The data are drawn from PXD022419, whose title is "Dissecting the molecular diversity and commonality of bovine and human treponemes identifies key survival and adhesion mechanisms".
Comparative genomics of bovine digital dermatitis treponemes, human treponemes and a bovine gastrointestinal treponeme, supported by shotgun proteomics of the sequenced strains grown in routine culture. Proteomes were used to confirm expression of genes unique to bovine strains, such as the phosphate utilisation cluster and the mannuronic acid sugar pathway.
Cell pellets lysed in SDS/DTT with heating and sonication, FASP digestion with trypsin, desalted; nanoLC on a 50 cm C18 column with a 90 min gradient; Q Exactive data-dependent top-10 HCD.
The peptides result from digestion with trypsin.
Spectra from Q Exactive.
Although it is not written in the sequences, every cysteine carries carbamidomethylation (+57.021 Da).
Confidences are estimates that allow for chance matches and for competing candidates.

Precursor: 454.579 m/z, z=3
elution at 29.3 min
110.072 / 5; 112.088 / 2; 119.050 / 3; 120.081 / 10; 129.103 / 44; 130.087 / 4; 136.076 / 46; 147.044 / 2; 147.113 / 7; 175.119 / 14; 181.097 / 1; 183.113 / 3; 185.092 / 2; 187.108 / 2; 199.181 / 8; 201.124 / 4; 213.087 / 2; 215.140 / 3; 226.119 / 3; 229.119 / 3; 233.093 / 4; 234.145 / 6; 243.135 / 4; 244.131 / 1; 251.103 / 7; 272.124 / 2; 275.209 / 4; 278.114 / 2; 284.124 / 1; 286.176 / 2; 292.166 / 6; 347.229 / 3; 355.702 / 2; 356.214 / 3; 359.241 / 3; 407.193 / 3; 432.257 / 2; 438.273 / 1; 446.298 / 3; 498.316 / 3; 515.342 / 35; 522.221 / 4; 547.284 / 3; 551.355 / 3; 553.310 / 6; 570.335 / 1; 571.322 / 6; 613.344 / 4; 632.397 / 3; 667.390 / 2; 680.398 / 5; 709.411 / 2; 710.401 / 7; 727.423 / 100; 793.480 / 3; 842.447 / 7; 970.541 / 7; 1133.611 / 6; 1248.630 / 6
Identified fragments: 727.423: y6 | 136.076: immonium Y | 515.342: y4 | 175.119: y1 | 970.541: y8 | 710.401: y6-17 | 842.447: y7 | 292.166: int. YK | 1133.611: y9 | 553.310: int. PDALR | 1248.630: y10 | 201.124: a2 | 613.344: y5-17 | 522.221: int. DYKD | 498.316: y4-17 | 229.119: b2 | 407.193: int. DYK | 112.088: immonium R-17 | 355.702: y6-17^2 | 213.087: int. DP | 709.411: y6-18 | 185.092: int. DP-28 | 244.131: int. KD | 284.124: int. PDA
ID: IDYKDPDALRR - very high, 99%
Mods: none
Calculated monoisotopic mass: 1360.7099 Da
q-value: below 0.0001
Neutral mass: 1360.715 Da
Order not fixed by the main ion series: P6-D7, A8-R10
Probable second peptide in the scan: IIELYKK (2+), giving 147.113: y1 | 275.209: y2 | 438.273: y3 | 551.355: y4 | 680.398: y5 | 793.480: y6